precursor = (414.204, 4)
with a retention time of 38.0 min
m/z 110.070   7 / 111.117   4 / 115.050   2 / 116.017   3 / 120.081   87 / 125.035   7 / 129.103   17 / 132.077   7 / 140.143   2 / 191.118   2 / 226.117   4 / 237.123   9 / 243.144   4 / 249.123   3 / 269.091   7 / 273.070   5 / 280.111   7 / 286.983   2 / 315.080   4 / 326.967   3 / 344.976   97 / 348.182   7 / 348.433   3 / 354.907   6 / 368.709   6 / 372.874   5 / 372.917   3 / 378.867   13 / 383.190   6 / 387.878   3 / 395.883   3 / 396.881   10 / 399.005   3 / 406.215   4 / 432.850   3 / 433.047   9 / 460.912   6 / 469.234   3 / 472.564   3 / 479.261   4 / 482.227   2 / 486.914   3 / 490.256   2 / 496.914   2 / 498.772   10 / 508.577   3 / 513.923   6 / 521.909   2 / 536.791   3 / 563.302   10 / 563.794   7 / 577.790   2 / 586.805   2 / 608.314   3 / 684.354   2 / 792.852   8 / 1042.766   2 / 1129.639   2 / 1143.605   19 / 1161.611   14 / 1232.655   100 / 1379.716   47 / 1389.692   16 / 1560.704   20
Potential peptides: {"NC[Carbamidomethyl]FAIRHFENKFA": "firm"}
Monoisotopic mass: 1652.7882 Da
Bonds covered: 6 of 12
Taxon: Homo sapiens
Explained peaks: immonium H = 110.070, immonium F = 120.081, y2 = 237.123, int(NK) = 243.144, y9^3 = 387.878, y4 = 479.261, y12^3 = 513.923, y9-H2O = 1143.605, y9 = 1161.611, y10 = 1232.655, y11 = 1379.716

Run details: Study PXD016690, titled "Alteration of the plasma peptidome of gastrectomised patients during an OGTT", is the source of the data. The sample was prepared from Homo sapiens. Plasma (50 µL) precipitated with 80% acetonitrile (with bovine insulin internal standard), supernatant dried under nitrogen, Oasis HLB PRiME SPE cleanup, reconstituted in 0.1% formic acid; LC-MS on Q Exactive Plus. Experimental condition: material: blood plasma; extract: acetonitrile precipitation and HLB solid-phase extraction (peptides). The peptides were measured without protease digestion.